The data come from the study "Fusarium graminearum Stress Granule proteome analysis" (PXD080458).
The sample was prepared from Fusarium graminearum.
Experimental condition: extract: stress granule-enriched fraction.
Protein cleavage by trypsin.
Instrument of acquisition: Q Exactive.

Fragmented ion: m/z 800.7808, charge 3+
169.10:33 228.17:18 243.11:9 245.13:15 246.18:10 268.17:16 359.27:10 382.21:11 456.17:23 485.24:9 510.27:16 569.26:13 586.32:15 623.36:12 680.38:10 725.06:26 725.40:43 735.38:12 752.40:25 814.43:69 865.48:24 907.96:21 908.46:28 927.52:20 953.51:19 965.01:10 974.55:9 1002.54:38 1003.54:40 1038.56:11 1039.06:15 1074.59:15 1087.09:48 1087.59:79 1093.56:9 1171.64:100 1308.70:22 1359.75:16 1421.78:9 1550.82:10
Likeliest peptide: VKPAVNQIEIHPFLPNEDLVK
Estimated probability: 99%
Formula: C111H178N28O31 | Matched intensity: 74% | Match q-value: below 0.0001 | Precursor neutral mass: 2399.321 Da
Assignments:
* 246.18 = y2
* 359.27 = y3
* 814.43 = y7
* 927.52 = y8
* 1074.59 = y9
* 1171.64 = y10
* 586.32 = y10++
* 1308.70 = y11
* 1421.78 = y12
* 1550.82 = y13
* 953.51 = y16++
* 1038.56 = y18++
* 1087.09 = y19++
* 725.06 = y19+++
* 228.17 = b2
* 169.10 = int. PA
* 243.11 = int. NQ
* 245.13 = int. PF
* 268.17 = int. PAV
* 382.21 = int. PAVN
* 456.17 = int. PNED
* 485.24 = int. NQIE
* 510.27 = int. PAVNQ
* 569.26 = int. PNEDL
* 623.36 = int. PAVNQI
* 725.40 = y19+++ iso1
* 1039.06 = y18++ iso1
* 1087.59 = y19++ iso1